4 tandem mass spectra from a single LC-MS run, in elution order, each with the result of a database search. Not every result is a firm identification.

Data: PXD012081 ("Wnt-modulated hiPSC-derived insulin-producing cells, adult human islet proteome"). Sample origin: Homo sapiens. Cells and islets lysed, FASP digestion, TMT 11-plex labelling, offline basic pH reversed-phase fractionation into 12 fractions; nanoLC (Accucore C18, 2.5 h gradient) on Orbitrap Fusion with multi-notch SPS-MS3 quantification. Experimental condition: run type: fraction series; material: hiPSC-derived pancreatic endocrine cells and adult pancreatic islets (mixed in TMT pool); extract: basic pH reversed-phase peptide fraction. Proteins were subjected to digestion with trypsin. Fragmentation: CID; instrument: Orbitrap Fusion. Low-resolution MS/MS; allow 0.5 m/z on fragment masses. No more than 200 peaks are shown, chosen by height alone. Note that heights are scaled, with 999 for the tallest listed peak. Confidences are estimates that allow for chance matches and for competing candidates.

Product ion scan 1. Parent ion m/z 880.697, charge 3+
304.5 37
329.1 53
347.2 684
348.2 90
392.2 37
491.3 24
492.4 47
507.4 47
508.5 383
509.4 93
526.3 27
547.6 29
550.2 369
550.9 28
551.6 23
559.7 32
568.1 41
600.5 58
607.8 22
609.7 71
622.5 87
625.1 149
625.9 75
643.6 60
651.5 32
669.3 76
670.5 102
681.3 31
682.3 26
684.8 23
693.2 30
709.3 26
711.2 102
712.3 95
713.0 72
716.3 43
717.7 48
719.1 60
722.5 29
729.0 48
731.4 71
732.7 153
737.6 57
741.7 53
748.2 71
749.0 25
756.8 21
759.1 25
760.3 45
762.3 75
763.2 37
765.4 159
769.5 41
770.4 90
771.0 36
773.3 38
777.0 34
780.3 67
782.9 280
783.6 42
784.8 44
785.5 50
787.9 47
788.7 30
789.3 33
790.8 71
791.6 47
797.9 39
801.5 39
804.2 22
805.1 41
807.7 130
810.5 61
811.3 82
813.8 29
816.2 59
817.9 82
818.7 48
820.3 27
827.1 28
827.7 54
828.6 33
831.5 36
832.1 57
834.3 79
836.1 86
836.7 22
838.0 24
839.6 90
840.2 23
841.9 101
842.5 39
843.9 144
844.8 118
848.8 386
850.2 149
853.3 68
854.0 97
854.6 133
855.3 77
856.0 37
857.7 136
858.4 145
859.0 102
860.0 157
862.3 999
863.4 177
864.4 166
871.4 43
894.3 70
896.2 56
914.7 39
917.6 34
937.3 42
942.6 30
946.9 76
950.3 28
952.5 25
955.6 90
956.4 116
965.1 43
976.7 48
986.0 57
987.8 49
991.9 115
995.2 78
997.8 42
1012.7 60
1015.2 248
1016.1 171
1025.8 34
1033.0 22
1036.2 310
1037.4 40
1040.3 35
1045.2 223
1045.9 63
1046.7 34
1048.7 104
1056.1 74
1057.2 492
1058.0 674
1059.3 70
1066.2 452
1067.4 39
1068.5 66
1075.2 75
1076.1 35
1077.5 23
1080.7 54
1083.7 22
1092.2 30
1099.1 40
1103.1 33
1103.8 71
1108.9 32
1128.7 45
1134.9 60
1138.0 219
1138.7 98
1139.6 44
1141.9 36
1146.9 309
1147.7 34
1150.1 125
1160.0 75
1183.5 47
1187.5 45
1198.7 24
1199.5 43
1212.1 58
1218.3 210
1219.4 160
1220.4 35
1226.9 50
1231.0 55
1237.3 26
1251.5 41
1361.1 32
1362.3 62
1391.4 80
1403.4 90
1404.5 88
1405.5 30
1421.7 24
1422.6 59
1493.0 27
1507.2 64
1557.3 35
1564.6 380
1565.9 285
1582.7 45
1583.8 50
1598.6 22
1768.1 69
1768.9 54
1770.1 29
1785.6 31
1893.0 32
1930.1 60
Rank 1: no confident match
Precursor neutral mass: 2639.069 Da

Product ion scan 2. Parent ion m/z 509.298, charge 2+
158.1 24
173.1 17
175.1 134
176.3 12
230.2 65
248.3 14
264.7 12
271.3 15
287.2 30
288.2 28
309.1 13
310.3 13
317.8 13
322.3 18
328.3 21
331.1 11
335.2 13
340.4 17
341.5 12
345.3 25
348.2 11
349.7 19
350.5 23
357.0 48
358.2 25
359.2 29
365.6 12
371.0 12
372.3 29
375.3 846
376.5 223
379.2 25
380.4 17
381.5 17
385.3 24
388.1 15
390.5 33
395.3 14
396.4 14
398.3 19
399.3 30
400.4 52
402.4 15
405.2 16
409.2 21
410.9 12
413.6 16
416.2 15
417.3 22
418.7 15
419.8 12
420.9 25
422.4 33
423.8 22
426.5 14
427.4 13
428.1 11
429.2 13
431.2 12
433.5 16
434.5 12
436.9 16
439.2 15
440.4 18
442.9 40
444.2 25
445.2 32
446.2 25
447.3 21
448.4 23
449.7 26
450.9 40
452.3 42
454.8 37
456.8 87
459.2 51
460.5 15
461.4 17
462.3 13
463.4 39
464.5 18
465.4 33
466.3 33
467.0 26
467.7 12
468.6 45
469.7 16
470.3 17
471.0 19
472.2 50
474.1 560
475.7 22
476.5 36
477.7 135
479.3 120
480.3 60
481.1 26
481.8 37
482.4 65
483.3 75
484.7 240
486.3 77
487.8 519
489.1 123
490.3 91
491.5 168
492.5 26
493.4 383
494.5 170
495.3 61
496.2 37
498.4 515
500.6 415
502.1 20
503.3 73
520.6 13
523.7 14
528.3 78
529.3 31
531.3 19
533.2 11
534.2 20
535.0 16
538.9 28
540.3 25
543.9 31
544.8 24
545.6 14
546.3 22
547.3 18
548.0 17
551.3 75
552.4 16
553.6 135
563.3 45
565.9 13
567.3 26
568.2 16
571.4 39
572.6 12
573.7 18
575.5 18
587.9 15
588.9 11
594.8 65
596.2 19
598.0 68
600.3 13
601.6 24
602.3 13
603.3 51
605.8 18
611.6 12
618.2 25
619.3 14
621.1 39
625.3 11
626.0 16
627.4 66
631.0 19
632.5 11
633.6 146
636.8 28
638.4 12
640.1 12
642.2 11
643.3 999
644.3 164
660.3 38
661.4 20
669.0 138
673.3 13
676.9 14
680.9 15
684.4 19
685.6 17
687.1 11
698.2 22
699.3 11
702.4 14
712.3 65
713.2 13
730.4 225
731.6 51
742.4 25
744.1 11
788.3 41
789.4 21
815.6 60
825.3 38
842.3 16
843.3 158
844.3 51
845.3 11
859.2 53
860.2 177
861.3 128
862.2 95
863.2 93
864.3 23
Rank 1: [TMT6plex]-GLQDSIR [0.80]
Precursor neutral mass: 1016.581 Da
Labelled peaks: 175.1: y(1) +R, 375.3: y(3) +SI, 287.2: b(1) +[TMT6plex]-G, 400.4: b(2) +L, 528.3: b(3) +Q, 643.3: b(4) +D, 730.4: b(5) +S, 843.3: b(6) +I, 712.3: b(5)-H2O, 372.3: a(2), 500.6: p-H2O 2+, 376.5: y(3) isotope, 529.3: b(3) isotope, 644.3: b(4) isotope, 713.2: b(5)-H2O isotope, 844.3: b(6) isotope

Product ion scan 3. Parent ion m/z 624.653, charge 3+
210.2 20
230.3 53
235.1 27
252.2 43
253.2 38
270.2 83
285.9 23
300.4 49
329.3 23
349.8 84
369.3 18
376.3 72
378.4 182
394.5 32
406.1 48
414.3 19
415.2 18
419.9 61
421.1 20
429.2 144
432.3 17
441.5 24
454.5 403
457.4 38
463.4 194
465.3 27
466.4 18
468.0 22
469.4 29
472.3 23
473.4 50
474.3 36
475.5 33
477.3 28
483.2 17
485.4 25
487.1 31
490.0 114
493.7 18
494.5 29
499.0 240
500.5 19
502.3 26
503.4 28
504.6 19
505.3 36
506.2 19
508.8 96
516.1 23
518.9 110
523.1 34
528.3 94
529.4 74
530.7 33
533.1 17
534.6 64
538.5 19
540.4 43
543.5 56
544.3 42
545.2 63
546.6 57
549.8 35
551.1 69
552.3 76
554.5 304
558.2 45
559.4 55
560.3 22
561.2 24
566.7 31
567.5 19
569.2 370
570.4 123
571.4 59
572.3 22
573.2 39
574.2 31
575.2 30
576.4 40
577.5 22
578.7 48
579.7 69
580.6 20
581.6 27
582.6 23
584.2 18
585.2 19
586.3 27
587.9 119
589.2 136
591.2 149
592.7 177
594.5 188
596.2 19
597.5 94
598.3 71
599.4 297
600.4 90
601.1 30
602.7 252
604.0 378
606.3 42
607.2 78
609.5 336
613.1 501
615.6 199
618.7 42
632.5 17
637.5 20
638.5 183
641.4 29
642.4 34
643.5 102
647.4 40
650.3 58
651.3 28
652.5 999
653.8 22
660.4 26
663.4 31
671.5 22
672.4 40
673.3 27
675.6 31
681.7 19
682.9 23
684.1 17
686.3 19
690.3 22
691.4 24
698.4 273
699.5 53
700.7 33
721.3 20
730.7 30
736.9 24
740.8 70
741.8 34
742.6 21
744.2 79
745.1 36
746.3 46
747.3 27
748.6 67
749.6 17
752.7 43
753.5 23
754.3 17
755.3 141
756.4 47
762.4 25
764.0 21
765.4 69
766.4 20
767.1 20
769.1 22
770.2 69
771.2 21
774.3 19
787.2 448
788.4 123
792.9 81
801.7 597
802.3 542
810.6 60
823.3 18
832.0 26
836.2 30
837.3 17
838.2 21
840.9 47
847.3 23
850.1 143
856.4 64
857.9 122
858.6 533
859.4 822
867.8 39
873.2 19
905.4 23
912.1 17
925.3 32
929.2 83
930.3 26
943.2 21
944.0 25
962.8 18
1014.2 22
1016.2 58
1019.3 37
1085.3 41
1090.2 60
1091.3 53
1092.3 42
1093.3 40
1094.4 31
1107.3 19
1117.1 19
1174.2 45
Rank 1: no reliable match
Precursor neutral mass: 1870.937 Da

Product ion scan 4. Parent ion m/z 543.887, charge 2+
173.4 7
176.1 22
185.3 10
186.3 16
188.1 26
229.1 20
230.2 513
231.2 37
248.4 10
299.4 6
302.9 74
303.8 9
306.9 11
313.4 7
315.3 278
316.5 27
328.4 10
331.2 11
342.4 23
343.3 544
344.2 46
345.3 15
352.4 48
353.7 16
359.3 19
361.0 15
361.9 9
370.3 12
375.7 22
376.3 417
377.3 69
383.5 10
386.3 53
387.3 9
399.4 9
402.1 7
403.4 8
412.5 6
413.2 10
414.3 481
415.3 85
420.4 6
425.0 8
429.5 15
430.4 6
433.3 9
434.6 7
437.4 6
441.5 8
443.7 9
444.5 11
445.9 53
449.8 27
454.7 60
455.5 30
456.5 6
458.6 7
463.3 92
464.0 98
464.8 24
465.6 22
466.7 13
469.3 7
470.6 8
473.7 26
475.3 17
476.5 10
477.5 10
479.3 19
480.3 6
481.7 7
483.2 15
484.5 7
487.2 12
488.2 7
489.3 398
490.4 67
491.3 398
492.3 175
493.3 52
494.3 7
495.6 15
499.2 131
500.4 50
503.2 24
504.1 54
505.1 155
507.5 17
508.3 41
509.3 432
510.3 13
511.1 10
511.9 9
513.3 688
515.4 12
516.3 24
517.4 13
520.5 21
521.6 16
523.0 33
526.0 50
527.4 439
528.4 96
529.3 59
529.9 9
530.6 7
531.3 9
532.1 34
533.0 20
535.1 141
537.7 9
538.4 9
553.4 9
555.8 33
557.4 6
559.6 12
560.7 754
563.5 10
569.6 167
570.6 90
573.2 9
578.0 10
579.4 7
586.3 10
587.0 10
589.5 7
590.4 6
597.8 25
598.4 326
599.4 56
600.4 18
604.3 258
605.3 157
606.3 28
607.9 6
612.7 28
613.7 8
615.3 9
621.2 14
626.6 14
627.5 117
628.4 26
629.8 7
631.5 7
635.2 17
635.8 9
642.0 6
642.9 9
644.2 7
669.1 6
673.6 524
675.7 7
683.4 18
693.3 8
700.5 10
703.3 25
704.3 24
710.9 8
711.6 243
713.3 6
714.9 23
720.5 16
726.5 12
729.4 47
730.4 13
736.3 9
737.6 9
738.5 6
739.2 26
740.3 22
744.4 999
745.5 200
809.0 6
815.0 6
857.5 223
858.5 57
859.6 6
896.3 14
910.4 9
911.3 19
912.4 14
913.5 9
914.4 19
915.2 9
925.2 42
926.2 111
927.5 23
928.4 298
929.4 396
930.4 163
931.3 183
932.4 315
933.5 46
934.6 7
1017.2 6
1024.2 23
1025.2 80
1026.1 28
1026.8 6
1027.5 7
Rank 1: no peptide assigned
Precursor neutral mass: 1085.759 Da